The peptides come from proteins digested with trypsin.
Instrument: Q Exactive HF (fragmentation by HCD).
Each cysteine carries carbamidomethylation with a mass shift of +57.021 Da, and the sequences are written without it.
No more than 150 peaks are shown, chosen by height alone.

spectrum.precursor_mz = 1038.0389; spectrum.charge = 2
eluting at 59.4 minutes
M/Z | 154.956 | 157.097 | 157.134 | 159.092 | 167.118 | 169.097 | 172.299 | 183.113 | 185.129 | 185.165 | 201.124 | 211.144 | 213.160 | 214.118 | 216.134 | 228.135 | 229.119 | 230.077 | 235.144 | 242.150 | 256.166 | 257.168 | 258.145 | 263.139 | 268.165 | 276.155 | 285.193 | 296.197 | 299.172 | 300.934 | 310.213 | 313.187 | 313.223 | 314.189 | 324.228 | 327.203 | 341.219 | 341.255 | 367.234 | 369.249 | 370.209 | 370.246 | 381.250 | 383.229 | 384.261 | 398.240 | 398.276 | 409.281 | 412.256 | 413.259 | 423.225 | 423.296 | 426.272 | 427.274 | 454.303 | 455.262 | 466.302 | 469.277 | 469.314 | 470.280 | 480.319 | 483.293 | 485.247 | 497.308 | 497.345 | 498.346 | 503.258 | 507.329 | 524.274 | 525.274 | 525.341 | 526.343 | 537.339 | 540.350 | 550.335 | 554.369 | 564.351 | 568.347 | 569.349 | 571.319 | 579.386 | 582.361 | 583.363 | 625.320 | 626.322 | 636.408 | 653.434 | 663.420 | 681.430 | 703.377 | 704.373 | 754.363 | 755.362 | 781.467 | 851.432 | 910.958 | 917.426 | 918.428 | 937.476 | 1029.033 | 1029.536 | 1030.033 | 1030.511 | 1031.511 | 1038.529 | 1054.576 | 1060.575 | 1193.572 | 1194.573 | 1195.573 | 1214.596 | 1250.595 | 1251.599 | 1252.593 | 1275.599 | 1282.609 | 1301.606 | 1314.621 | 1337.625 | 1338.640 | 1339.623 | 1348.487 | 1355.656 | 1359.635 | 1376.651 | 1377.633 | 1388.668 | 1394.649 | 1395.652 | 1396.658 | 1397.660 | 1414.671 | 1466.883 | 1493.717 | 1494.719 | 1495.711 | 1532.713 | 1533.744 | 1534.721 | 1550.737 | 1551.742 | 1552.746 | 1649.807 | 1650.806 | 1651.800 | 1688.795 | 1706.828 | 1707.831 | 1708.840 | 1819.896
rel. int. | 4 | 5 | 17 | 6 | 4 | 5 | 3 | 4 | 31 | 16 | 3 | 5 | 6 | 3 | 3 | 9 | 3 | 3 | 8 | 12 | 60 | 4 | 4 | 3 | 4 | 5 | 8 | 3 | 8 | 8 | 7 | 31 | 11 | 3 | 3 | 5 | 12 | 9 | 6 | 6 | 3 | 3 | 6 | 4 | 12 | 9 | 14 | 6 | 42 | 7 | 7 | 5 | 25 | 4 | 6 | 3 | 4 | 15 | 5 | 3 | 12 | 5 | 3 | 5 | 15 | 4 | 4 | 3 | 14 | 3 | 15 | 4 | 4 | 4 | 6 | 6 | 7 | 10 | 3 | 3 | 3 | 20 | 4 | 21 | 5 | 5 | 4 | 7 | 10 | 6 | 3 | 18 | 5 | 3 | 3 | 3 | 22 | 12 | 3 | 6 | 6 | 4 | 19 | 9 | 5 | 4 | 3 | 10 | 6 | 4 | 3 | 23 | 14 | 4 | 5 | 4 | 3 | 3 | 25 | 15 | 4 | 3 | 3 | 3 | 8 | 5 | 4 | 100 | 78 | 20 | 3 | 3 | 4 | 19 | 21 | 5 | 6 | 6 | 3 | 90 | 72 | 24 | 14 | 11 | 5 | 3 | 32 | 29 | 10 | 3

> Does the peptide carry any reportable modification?
No, none.

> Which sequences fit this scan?
AIALGVGVGSGYLYETTFEK
Match confidence: 99%

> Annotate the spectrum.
[(157.097, "internal GV"), (157.134, "a2"), (167.118, "b2-H2O"), (185.129, "b2"), (214.118, "internal GVG"), (242.150, "internal ALG"), (256.166, "b3"), (257.168, "b3 13C"), (258.145, "y2-H2O"), (276.155, "y2"), (313.187, "internal GVGV"), (314.189, "internal GVGV 13C"), (327.203, "internal LGVG"), (341.219, "internal ALGV"), (341.255, "a4"), (369.249, "b4"), (398.276, "a5"), (423.225, "y3"), (426.272, "b5"), (427.274, "b5 13C"), (497.345, "a6"), (498.346, "a6 13C"), (507.329, "b6-H2O"), (524.274, "y4"), (525.274, "y4 13C"), (525.341, "b6"), (526.343, "b6 13C"), (554.369, "a7"), (564.351, "b7-H2O"), (582.361, "b7"), (583.363, "b7 13C"), (625.320, "y5"), (626.322, "y5 13C"), (653.434, "a8"), (663.420, "b8-H2O"), (681.430, "b8"), (754.363, "y6"), (755.362, "y6 13C"), (917.426, "y7"), (918.428, "y7 13C"), (1029.033, "p-H2O++"), (1029.536, "p-H2O++ 13C"), (1030.033, "p-H2O++ 13C2"), (1030.511, "y8"), (1031.511, "y8 13C"), (1193.572, "y9"), (1194.573, "y9 13C"), (1195.573, "y9 13C2"), (1250.595, "y10"), (1251.599, "y10 13C"), (1252.593, "y10 13C2"), (1337.625, "y11"), (1377.633, "y12-NH3"), (1394.649, "y12"), (1395.652, "y12 13C"), (1396.658, "y12 13C2"), (1397.660, "y12 13C3"), (1493.717, "y13"), (1494.719, "y13 13C"), (1495.711, "y13 13C2"), (1550.737, "y14"), (1551.742, "y14 13C"), (1552.746, "y14 13C2"), (1649.807, "y15"), (1650.806, "y15 13C"), (1651.800, "y15 13C2"), (1706.828, "y16"), (1707.831, "y16 13C"), (1708.840, "y16 13C2")]

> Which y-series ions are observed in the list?
y2, y3, y4, y5, y6, y7, y8, y9, y10, y11, y12, y13, y14, y15 and y16.

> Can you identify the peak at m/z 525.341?
m/z 525.341, ion b6, the first 6 residues (AIALGV), charge 1+.

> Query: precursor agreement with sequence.
The expected m/z is 1038.0384, making the error +0.5 ppm.

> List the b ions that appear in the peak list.
b2, b3, b4, b5, b6, b7 and b8.